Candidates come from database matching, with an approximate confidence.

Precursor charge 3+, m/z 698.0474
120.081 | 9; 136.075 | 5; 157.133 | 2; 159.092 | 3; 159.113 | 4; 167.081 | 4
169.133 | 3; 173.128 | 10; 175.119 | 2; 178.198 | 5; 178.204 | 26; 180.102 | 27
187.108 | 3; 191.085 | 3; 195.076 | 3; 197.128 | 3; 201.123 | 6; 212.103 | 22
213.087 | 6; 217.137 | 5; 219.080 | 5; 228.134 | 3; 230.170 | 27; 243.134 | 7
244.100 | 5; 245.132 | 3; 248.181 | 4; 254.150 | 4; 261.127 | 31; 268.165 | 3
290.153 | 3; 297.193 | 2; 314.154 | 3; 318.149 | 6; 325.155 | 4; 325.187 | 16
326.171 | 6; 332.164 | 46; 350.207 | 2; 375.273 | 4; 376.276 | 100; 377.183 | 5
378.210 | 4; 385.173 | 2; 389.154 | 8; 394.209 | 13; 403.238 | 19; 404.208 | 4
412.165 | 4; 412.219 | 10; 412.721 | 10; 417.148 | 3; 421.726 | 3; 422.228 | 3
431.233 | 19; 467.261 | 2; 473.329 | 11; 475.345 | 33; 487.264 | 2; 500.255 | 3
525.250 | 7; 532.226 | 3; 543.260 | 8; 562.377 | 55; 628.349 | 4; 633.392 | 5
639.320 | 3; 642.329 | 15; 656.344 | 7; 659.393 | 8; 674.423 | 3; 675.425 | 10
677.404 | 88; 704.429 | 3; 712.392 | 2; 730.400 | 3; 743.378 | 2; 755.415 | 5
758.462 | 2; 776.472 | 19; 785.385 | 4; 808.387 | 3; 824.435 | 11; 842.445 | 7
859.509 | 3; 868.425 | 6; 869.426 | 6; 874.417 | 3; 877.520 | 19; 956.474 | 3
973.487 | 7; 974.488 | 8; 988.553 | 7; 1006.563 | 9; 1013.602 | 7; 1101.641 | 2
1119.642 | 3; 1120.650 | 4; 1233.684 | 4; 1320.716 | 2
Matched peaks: 376.276: y1 +K[TMT6plex]; 475.345: y2 +V; 562.377: y3 +S; 677.404: y4 +D; 776.472: y5 +V; 877.520: y6 +T; 1006.563: y7 +E; 1119.642: y8 +L; 261.127: b2 +LM[Oxidation]; 332.164: b3 +A; 431.233: b4 +V; 642.329: b6 +PN; 755.415: b7 +L; 842.445: b8 +S; 973.487: b9 +M; 659.393: y4-18; 758.462: y5-18; 859.509: y6-18; 988.553: y7-18; 1101.641: y8-18; 197.128: b2-64; 268.165: b3-64; 314.154: b3-18; 824.435: b8-18; 403.238: a4; 159.113: internal SV-28; 173.128: internal LS-28; 187.108: internal SV; 191.085: internal M[Oxidation]A-28; 201.123: internal LS; 212.103: internal PN; 217.137: internal ML-28; 219.080: internal M[Oxidation]A; 228.134: internal NL; 243.134: internal LE; 245.132: internal ML; 318.149: internal M[Oxidation]AV; 325.187: internal PNL; 412.219: internal PNLS; 543.260: internal PNLSM; 656.344: internal PNLSML; 230.170: intact tag; 974.488: b9 M+1
Likeliest peptide: LM[Oxidation]AVPNLSMLETVDSVK[TMT6plex]
Probability: 0.99
Elemental formula: C88[13C]4H159N20[15N]O29S2 | Mass error: +2.2 ppm | Bond coverage: 14 of 16 | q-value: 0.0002 | Source protein: Pyridoxal phosphate homeostasis protein (Plpbp, Q9Z2Y8) | Species: Mus musculus | Residues whose order the peaks leave open: L1-M2, P5-N6

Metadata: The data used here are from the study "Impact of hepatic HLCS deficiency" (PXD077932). The sample is from Mus musculus. Experimental condition: run type: fraction series; material: liver; genotype: Hlcs floxed; time: 24 h fasted; tmt mix: eGFP-injected control and iCre-injected Hlcs liver knockout; fraction: 2. Protease for the digest: trypsin. MS instrument: Orbitrap Fusion Lumos | fragmentation: HCD.